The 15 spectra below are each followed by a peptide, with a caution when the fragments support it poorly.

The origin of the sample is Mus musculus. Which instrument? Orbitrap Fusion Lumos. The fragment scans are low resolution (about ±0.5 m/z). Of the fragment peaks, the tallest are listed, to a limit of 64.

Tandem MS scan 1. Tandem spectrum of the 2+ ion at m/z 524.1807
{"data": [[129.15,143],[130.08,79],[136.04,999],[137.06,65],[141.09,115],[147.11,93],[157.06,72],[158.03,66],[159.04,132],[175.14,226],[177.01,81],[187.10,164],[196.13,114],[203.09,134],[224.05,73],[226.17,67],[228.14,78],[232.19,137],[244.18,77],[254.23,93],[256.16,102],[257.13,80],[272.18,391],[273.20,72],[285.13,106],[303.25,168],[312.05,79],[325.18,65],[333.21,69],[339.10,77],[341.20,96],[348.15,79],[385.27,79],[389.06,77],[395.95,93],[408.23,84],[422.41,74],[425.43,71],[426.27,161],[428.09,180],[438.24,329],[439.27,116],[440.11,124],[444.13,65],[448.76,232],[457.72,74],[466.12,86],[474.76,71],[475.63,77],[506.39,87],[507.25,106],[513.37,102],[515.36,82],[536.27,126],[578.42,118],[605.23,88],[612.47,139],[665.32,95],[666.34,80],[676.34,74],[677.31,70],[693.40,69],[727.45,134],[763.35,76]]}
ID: ADSAS[+79.9663]PS[+79.9663]PR
How sure: 98%
Could also be: none
Backbone bonds with an ion: 4 of 8 | Protein match: G protein-regulated inducer of neurite outgrowth 1 (Gprin1, Q3UNH4) | Protein positions: 616-624
Labelled peaks: 157.06 [y1-H2O] | 159.04 [a2] | 175.14 [y1] | 187.10 [b2] | 254.23 [y2-H2O] | 256.16 [b3-H2O] | 272.18 [y2] | 303.25 [y5-H3PO4++] | 341.20 [y3-H3PO4] | 438.24 [y4-H3PO4] | 515.36 [prec-H2O++] | 536.27 [y4] | 605.23 [y5-H3PO4] | 676.34 [y6-H3PO4] | 763.35 [y7-H3PO4]

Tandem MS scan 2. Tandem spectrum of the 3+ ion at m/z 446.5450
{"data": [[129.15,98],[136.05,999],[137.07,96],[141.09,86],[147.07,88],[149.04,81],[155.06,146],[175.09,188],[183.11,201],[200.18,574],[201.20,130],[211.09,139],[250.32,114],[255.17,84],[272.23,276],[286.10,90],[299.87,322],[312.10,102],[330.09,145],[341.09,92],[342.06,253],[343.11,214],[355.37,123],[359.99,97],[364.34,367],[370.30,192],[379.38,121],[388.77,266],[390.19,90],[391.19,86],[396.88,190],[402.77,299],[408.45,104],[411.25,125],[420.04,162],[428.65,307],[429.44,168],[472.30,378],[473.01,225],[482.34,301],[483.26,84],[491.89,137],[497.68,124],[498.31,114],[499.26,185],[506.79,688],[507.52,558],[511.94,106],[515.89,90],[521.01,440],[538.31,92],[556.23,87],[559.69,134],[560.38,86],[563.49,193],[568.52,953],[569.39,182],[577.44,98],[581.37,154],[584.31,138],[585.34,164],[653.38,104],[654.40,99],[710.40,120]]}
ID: NLS[+79.9663]SEEVARPR
How sure: 95%
Could also be: none
Backbone bonds with an ion: 7 of 10 | Protein match: SH3-containing GRB2-like protein 3-interacting protein 1 (Sgip1, Q8VD37) | Protein positions: 167-177
Labelled peaks: 175.09 [y1] | 200.18 [a2] | 272.23 [y2] | 299.87 [y5++] | 364.34 [y6++] | 411.25 [y3-NH3 or b7-H2O++] | 428.65 [y7++] | 472.30 [y8++] | 482.34 [b4] | 483.26 [b4 iso1] | 499.26 [y4] | 506.79 [y9-H3PO4++]

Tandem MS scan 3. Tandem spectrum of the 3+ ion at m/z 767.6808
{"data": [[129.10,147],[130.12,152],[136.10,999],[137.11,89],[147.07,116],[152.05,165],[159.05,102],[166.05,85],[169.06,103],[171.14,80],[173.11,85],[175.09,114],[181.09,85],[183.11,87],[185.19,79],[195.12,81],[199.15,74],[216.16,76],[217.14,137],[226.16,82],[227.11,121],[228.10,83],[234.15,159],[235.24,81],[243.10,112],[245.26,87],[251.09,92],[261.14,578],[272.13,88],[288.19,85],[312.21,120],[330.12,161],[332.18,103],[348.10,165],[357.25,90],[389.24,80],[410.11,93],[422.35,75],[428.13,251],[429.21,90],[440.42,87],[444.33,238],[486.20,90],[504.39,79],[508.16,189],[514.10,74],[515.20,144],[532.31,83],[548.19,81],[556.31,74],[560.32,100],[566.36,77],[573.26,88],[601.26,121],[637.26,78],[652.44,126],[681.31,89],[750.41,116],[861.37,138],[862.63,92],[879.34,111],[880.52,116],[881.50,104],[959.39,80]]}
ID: ESPAHDMEPFS[+79.9663]IDLHAPLSK
How sure: 80%
Could also be: ES[+79.9663]PAHDMEPFSIDLHAPLSK (20%)
These differ only in where the modification sits.
Protein match: Endosomal/lysosomal proton channel TMEM175 (Tmem175, Q9CXY1) | Protein positions: 236-255
Labelled peaks for the leading candidate: 129.10 [y1-H2O] | 130.12 [y1-NH3] | 147.07 [y1] | 199.15 [b2-H2O] | 216.16 [y2-H2O] | 217.14 [b2] | 234.15 [y2] | 261.14 [b5++] | 444.33 [y4] | 504.39 [b5-H2O] | 515.20 [y5] | 637.26 [b6] | 652.44 [y6] | 879.34 [b8-H2O] | 880.52 [y8]

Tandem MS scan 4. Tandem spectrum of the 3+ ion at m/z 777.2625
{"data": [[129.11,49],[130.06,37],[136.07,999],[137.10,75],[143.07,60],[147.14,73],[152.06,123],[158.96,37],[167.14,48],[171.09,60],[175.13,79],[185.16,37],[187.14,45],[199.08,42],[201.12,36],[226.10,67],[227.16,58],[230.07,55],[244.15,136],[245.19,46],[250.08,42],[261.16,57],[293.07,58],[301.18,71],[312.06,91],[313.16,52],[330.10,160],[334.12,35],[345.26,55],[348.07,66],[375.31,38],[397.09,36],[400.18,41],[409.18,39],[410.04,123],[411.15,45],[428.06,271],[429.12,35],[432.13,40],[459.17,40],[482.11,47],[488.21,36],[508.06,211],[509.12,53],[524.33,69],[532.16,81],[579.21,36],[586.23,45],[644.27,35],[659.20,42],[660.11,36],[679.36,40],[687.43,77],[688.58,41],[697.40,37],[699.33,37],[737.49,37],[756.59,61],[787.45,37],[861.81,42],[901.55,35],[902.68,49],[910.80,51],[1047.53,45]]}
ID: no confident match

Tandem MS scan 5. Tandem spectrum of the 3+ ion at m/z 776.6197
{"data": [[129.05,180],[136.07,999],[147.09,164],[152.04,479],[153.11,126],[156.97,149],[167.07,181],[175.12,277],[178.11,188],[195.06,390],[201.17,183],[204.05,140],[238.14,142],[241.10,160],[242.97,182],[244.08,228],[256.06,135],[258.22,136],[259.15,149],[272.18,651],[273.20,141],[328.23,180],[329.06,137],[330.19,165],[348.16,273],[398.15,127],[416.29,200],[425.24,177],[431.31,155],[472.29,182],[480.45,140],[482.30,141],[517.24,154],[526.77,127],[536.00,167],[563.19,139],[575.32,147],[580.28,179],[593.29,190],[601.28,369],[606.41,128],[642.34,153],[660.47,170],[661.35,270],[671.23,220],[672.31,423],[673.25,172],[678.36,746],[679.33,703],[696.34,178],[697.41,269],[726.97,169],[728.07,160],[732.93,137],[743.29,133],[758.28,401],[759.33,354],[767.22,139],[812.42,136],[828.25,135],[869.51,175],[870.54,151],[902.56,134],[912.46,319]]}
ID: GHPS[+79.9663]AGAEEEGGSDGS[+79.9663]AAEAEPR
How sure: 85%
Could also be: GHPS[+79.9663]AGAEEEGGS[+79.9663]DGSAAEAEPR (10%)
These differ only in where the modification sits.
Backbone bonds with an ion: 9 of 22 | Protein match: Eukaryotic translation initiation factor 3 subunit B (Eif3b, Q8JZQ9) | Protein positions: 108-130
Labelled peaks for the leading candidate: 167.07 [a2] | 175.12 [y1] | 195.06 [b2] | 272.18 [y2] | 472.29 [y4] | 580.28 [b12++] | 593.29 [y13-H3PO4++] | 601.28 [y5] | 642.34 [y13++] | 672.31 [y6] | 673.25 [y6 iso1] | 743.29 [y7] | 812.42 [y8-H3PO4]

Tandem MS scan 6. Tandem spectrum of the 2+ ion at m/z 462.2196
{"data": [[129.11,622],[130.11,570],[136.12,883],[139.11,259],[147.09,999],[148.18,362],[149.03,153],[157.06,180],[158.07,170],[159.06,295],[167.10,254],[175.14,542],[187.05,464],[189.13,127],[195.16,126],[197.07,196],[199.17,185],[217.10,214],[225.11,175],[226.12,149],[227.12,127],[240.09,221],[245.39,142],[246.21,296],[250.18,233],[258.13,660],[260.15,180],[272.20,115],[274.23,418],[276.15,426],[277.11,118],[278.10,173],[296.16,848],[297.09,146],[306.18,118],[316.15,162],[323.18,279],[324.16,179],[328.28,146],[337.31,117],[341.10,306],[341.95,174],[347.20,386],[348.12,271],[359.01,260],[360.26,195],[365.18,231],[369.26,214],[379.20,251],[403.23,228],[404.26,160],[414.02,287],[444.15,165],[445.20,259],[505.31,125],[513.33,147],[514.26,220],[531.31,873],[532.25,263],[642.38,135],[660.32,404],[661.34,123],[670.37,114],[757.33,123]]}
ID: LT[+79.9663]PSPAEK via the M+1 peak
How sure: 85%
Could also be: LTPS[+79.9663]PAEK via the M+1 peak (10%)
These differ only in where the modification sits.
Backbone bonds with an ion: 5 of 7
Labelled peaks for the leading candidate: 129.11 [y1-H2O] | 147.09 [y1] | 197.07 [b2-H3PO4] | 276.15 [y2] | 347.20 [y3] | 444.15 [y4] | 531.31 [y5] | 532.25 [y5 iso1]

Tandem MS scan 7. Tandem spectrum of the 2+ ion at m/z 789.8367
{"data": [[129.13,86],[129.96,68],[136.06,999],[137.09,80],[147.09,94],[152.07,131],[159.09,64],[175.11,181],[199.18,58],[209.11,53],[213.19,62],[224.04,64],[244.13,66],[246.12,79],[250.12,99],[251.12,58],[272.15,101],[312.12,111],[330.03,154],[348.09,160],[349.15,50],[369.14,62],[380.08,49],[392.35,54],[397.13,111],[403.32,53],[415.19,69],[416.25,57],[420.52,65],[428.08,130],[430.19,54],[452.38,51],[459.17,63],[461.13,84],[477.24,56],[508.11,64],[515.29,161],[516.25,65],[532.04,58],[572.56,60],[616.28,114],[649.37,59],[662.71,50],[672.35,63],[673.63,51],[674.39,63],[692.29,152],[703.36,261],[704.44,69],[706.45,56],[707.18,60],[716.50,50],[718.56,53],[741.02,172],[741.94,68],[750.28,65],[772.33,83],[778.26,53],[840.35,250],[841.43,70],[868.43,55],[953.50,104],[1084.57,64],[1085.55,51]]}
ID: S[+79.9663]PTEMLHSTPAGDR
How sure: 98%
Could also be: none
Backbone bonds with an ion: 8 of 13 | Protein match: Transmembrane protein 41B (Tmem41b, Q8K1A5) | Protein positions: 10-23
Labelled peaks: 175.11 [y1] | 272.15 [y2-H2O] | 348.09 [b3-H2O] | 397.13 [b4-H3PO4] | 515.29 [y5] | 516.25 [y5 iso1] | 616.28 [y6] | 703.36 [y7] | 704.44 [y7 iso1] | 706.45 [y13++] | 741.02 [prec-H3PO4++] | 778.26 [b7-H3PO4] | 840.35 [y8] | 841.43 [y8 iso1] | 953.50 [y9] | 1084.57 [y10] | 1085.55 [y10 iso1]

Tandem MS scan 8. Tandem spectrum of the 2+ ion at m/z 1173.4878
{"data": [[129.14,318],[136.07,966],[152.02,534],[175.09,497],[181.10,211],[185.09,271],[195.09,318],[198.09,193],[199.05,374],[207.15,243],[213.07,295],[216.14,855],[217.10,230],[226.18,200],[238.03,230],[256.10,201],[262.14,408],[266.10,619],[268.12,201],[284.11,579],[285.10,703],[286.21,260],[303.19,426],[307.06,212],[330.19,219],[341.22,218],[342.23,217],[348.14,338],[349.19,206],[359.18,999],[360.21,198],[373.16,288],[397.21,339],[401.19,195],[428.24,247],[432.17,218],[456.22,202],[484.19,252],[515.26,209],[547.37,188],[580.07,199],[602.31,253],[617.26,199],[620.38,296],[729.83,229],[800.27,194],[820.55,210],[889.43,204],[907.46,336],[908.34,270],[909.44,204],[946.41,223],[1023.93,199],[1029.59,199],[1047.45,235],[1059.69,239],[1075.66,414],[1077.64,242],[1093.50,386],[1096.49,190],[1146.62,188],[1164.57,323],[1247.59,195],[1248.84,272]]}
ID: not identified

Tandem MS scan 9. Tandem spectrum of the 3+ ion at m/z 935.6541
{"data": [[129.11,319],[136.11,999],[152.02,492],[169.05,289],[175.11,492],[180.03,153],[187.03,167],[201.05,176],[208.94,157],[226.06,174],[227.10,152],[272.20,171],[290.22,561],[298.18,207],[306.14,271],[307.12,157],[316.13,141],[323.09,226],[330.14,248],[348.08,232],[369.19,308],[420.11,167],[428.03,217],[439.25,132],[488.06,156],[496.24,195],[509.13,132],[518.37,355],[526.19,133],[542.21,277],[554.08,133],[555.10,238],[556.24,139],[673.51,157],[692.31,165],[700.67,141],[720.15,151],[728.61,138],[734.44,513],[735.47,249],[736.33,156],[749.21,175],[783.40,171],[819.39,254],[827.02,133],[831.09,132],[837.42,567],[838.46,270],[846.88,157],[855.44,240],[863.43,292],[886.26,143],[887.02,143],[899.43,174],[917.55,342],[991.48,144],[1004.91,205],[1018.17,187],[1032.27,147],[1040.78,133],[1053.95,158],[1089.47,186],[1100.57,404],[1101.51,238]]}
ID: unidentified

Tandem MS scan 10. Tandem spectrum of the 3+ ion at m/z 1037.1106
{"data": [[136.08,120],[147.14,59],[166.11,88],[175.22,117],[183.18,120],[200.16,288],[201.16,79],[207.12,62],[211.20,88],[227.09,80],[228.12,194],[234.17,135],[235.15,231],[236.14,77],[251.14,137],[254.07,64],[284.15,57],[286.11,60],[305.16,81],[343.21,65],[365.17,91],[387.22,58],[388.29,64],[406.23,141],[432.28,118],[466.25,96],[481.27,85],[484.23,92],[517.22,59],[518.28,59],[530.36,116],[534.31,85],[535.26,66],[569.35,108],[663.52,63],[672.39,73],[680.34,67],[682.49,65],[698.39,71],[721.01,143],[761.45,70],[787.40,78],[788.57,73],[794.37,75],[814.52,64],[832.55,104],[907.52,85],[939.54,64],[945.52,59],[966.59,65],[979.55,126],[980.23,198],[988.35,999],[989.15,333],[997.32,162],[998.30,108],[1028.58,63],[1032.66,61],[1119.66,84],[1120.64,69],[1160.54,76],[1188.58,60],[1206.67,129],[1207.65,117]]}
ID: NLDSS[+79.9663]PETS[+79.9663]SSMSSVPHSSSIANLQTASK
How sure: 10%
Could also be: NLDSSPETSSS[+79.9663]MSS[+79.9663]VPHSSSIANLQTASK (5%); NLDSS[+79.9663]PETSS[+79.9663]SMSSVPHSSSIANLQTASK (5%); NLDSS[+79.9663]PETSSSMSS[+79.9663]VPHSSSIANLQTASK (5%)
These differ only in where the modification sits.
Labelled peaks for the leading candidate: 147.14 [y1] | 200.16 [a2] | 211.20 [b2-NH3] | 228.12 [b2] | 234.17 [y2] | 305.16 [y3] | 343.21 [b3] | 388.29 [y4-H2O] | 406.23 [y4] | 481.27 [y14+++] | 534.31 [y5] | 672.39 [y13++] | 721.01 [y14++] | 761.45 [y7] | 832.55 [y8] | 945.52 [y9] | 1032.66 [y10] | 1119.66 [y11] | 1120.64 [y11 iso1] | 1188.58 [y12-H2O] | 1206.67 [y12] | 1207.65 [y12 iso1]

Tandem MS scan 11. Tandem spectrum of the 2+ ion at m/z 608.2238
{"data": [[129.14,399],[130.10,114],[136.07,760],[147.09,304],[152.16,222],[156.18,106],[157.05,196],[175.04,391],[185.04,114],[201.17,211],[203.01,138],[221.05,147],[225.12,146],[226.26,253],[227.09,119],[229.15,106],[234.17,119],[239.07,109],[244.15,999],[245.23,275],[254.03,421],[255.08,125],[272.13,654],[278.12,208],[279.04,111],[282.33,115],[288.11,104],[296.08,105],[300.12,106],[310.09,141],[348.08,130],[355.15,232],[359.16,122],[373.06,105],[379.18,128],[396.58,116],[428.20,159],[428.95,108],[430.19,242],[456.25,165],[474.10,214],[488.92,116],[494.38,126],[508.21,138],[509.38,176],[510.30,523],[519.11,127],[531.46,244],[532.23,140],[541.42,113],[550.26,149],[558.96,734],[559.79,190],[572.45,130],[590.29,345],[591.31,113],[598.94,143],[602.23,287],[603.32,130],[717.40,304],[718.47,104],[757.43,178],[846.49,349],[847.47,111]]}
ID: SS[+79.9663]DEDATGEPK
How sure: 60%
Could also be: S[+79.9663]SDEDATGEPK (40%)
These differ only in where the modification sits.
Protein match: DNA-directed RNA polymerase III subunit RPC3 (Polr3c, Q9D483) | Protein positions: 204-214
Labelled peaks for the leading candidate: 129.14 [y1-H2O] | 147.09 [y1] | 157.05 [b2-H3PO4] | 244.15 [y2] | 272.13 [b3-H3PO4] | 355.15 [y3-H2O] | 373.06 [y3] | 430.19 [y4] | 531.46 [y5] | 558.96 [prec-H3PO4++] | 602.23 [y6] | 603.32 [y6 iso1] | 717.40 [y7] | 718.47 [y7 iso1] | 846.49 [y8] | 847.47 [y8 iso1]

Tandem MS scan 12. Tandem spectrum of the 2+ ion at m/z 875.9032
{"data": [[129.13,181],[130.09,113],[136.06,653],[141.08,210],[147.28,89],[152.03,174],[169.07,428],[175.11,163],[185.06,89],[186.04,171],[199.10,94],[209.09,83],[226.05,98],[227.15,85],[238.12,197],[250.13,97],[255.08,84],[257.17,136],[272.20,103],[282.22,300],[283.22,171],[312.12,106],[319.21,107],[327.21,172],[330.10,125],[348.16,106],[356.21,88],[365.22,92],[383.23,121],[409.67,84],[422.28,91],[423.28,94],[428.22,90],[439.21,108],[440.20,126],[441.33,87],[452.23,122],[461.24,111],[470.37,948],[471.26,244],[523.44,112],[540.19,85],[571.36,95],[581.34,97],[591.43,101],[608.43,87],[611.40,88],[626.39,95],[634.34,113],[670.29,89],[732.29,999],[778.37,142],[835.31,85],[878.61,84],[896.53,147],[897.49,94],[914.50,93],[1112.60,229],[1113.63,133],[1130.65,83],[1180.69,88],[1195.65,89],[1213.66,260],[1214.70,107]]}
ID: GTPALTSEAAQSS[+79.9663]PPTR
How sure: 70%
Could also be: GTPALTSEAAQS[+79.9663]SPPTR (15%)
These differ only in where the modification sits.
Protein match: Ras-associating and dilute domain-containing protein (Radil, Q69Z89) | Protein positions: 223-239
Labelled peaks for the leading candidate: 141.08 [b2-H2O] | 175.11 [y1] | 238.12 [b3-H2O] | 327.21 [b4] | 356.21 [y3-NH3] | 422.28 [b5-H2O] | 440.20 [b5] | 452.23 [y4-H2O] | 470.37 [y4] | 471.26 [y4 iso1] | 523.44 [b6-H2O] | 626.39 [y6-H3PO4] | 835.31 [y7-NH3] | 896.53 [y9-H3PO4] | 897.49 [y9-H3PO4 iso1] | 1112.60 [y11-H3PO4] | 1113.63 [y11-H3PO4 iso1] | 1213.66 [y12-H3PO4] | 1214.70 [y12-H3PO4 iso1]

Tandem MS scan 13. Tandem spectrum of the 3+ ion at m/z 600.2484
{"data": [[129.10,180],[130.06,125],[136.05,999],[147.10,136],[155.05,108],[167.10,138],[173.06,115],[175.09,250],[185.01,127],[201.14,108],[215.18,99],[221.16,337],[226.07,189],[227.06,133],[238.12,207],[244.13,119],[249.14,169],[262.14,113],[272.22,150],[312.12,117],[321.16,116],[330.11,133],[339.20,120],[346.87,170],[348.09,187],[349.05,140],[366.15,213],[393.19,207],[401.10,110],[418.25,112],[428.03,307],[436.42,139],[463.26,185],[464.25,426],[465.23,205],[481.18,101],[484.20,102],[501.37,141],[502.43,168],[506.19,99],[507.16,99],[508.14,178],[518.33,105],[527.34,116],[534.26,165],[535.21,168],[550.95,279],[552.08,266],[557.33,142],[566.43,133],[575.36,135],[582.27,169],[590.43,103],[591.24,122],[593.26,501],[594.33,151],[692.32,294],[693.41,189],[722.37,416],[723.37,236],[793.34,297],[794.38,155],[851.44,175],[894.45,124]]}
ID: unknown

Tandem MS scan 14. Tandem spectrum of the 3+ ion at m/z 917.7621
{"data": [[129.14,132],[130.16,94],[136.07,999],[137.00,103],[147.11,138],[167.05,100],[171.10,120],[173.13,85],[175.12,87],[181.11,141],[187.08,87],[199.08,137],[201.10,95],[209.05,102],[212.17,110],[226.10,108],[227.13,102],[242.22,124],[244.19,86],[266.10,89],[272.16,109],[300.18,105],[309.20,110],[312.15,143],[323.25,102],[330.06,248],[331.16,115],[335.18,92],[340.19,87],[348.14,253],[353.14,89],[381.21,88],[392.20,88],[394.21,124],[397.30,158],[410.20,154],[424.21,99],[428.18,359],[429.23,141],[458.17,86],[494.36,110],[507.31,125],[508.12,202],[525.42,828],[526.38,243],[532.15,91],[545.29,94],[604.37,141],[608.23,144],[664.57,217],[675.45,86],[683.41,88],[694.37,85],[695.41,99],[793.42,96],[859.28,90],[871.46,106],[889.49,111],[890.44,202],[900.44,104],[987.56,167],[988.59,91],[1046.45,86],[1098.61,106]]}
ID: no confident match

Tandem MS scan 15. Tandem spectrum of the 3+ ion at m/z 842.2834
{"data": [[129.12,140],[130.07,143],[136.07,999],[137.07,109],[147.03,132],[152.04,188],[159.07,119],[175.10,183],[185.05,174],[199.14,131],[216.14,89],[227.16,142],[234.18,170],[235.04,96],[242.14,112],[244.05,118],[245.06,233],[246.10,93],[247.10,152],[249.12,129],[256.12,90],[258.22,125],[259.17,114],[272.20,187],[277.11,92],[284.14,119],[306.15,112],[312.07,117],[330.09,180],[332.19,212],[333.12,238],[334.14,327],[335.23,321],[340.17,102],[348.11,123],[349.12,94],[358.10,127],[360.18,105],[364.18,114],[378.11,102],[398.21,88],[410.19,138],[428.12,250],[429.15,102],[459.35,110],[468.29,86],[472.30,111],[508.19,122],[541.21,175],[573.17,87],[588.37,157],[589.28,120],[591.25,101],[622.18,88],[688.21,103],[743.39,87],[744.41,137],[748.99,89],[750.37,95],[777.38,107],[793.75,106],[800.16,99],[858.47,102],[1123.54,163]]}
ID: no reliable match